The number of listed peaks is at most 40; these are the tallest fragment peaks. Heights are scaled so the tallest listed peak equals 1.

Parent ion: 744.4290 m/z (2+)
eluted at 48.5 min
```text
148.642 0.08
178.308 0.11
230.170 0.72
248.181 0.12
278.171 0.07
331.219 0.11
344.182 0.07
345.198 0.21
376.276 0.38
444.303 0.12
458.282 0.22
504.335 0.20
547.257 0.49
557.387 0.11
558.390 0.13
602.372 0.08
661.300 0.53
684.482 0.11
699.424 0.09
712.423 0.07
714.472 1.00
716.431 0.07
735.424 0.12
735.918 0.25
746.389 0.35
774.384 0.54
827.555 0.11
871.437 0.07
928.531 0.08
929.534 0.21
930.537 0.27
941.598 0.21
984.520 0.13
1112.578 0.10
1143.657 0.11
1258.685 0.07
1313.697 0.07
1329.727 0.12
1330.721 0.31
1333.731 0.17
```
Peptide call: (+229.16)-DSDNLPLQK(+229.16), firm, 99%
Explained intensity: 66% | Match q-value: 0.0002 | Neutral mass: 1486.843 Da | Order taken from the database: S2-D3
Assignments:
```text
148.642 0.08 "unassigned"
178.308 0.11 "unassigned"
230.170 0.72 "whole tag"
248.181 0.12 "unassigned"
278.171 0.07 "unassigned"
331.219 0.11 "unassigned"
344.182 0.07 "unassigned"
345.198 0.21 "b1"
376.276 0.38 "y1"
444.303 0.12 "unassigned"
458.282 0.22 "unassigned"
504.335 0.20 "y2"
547.257 0.49 "b3"
557.387 0.11 "unassigned"
558.390 0.13 "unassigned"
602.372 0.08 "unassigned"
661.300 0.53 "b4"
684.482 0.11 "unassigned"
699.424 0.09 "unassigned"
712.423 0.07 "unassigned"
714.472 1.00 "y4"
716.431 0.07 "unassigned"
735.424 0.12 "prec-H2O 2+"
735.918 0.25 "prec-NH3 2+"
746.389 0.35 "a5"
774.384 0.54 "b5"
827.555 0.11 "y5"
871.437 0.07 "b6"
928.531 0.08 "unassigned"
929.534 0.21 "unassigned"
930.537 0.27 "unassigned"
941.598 0.21 "y6"
984.520 0.13 "b7"
1112.578 0.10 "b8"
1143.657 0.11 "y8"
1258.685 0.07 "unassigned"
1313.697 0.07 "unassigned"
1329.727 0.12 "unassigned"
1330.721 0.31 "unassigned"
1333.731 0.17 "unassigned"
```

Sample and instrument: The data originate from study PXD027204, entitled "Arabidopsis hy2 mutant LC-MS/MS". This sample is of Arabidopsis thaliana origin. Sample details: strain: Col-4; material: seedlings; genotype: wild type; medium: half-strength Murashige and Skoog, 1% sucrose, agar; fraction: 5. Enzymatic digestion was performed using trypsin. For these measurements the instrument was Orbitrap Fusion Lumos and fragmentation was done by HCD.